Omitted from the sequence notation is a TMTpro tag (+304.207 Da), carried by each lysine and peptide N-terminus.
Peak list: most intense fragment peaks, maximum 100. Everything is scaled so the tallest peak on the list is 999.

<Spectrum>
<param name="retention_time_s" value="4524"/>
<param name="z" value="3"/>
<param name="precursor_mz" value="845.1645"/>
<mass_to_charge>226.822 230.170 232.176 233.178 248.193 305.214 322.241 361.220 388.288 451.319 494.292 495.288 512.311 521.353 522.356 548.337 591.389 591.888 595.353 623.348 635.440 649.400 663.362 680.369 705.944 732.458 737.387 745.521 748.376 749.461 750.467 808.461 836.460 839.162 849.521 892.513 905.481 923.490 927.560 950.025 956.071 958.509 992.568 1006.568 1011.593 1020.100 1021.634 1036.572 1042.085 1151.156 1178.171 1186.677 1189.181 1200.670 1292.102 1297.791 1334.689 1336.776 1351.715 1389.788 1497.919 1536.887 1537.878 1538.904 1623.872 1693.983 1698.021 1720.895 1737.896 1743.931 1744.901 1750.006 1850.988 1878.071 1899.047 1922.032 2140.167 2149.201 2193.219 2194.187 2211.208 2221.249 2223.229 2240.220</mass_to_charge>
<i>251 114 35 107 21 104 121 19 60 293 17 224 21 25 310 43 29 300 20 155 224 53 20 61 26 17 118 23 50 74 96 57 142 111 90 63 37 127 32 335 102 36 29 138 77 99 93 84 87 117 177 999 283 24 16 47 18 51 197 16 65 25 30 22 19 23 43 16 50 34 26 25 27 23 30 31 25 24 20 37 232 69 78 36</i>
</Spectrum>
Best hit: W[+3.9949]QGGVSLSLDKDIAK, highly likely, 90%
PTMs: oxidation to kynurenine on W1 | Chemical formula: C95[13C]21H192N22[15N]6O33 | Precursor mass error: -0.7 ppm | Matched intensity: 53% | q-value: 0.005 | Protein match: Uncharacterized protein (Bd2005, Q6MLK3) | Location: 214-228 | Taxon: Bdellovibrio bacteriovorus | Precursor neutral mass: 2532.472 Da | Residues the ladder does not order: none
Ion assignments: 950.03 b12^2, 522.36 y2, 591.89 y5^2, 451.32 y1, 495.29 b1, 635.44 y3, 1351.72 b10, 623.35 b2, 836.46 b5, 1006.57 b13^2, 923.49 b6, 737.39 b4, 839.16 precursor-H2O^3, 305.21 tag ion, 956.07 y13^2, 1020.10 y14^2, 750.47 y4, 849.52 y10^2, 1042.09 b14^2, 1036.57 b7, 1011.59 y14-NH3^2, 749.46 y8^2, 1497.92 y8, 892.51 b11^2, 680.37 b3, 808.46 a5, 649.40 y6^2, 1297.79 y6, 548.34 internal DK, 1698.02 y10, 905.48 b6-H2O, 927.56 y12^2, 1899.05 b12, 705.94 y7^2, 663.36 internal DKD, 595.35 a2, 1334.69 b10-NH3, 732.46 y4-H2O

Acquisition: Enzyme: trypsin. Mass spectrometer: Orbitrap Fusion Lumos.